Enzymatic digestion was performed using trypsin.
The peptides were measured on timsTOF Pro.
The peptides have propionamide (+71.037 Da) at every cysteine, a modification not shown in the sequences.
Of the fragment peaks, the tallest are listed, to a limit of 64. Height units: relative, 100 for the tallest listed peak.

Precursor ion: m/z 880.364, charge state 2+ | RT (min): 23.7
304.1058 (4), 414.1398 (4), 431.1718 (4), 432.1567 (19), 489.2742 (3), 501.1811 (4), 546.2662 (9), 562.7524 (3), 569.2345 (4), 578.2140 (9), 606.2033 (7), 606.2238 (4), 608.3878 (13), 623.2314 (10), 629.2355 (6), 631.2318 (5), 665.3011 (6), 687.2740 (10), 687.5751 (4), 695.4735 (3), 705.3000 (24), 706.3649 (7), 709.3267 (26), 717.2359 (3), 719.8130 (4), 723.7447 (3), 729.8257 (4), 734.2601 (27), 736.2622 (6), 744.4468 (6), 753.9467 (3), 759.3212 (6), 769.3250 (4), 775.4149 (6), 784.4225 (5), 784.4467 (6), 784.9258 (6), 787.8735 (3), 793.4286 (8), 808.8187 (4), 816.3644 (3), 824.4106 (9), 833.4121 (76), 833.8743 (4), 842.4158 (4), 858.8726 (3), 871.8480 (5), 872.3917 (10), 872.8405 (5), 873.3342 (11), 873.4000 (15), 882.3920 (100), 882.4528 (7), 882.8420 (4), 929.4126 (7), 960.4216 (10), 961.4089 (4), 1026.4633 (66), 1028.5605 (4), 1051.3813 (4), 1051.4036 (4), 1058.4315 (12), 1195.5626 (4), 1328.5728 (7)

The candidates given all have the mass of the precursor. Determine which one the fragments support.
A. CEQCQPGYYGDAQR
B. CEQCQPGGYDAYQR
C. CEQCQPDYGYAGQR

CEQCQPGYYGDAQR (A). b and y ions matched: 10 for A, 7 for B and 6 for C.

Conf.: high
Annotated peaks:
1026.4633 y9
734.2601 b5
709.3267 y6
432.1567 b3
872.3917 y7
546.2662 y5
606.2033 b4
1328.5728 y11
929.4126 y8
871.8480 precursor-NH3²⁺
1051.4036 b8
719.8130 y12-H2O²⁺
414.1398 b3-H2O
431.1718 internal QCQ
717.2359 b5-NH3